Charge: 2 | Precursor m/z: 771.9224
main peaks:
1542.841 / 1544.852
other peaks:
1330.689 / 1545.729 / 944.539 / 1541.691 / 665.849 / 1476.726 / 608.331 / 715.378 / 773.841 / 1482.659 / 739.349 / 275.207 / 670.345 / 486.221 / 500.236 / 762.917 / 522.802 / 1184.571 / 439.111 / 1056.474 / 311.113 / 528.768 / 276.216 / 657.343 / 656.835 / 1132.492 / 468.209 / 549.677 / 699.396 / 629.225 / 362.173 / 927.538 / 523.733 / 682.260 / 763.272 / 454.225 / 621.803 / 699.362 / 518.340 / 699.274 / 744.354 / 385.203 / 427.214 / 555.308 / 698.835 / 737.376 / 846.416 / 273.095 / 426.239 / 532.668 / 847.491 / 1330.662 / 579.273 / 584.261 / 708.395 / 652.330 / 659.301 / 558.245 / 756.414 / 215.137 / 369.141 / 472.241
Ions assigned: 275.207 [y_2] | 385.203 [b_4] | 472.241 [a_5] | 500.236 [b_5] | 608.331 [y_11++] | 656.835 [y_12-H2O++] | 657.343 [y_12-NH3++] | 665.849 [y_12++] | 715.378 [y_13++] | 762.917 [parent-H2O++] | 847.491 [y_7] | 944.539 [y_8] | 1330.689 [y_12] | 1542.841 [parent]
Likeliest peptide: IVN[Deamidated]GDVPESLKDKK
Conf.: 99%
Mods: deamidation on N3
Elemental formula: C67H115N17O24
Precursor mass error: +0.1 ppm
Bond coverage: 8 of 13
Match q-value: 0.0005
Protein: Chaperone protein ClpB (clpB, Q9A9T4)
Position in protein: 223-236
Protein's organism: Caulobacter vibrioides
Observed mass: 1541.830 Da
Stretches of unproven order: E8-D12

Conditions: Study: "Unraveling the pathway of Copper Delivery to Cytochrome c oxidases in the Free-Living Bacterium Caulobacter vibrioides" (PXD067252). Sample species: Caulobacter vibrioides NA1000. The sample: strain: NA1000; material: whole cells. The digestion used trypsin. Acquisition was done on timsTOF Pro.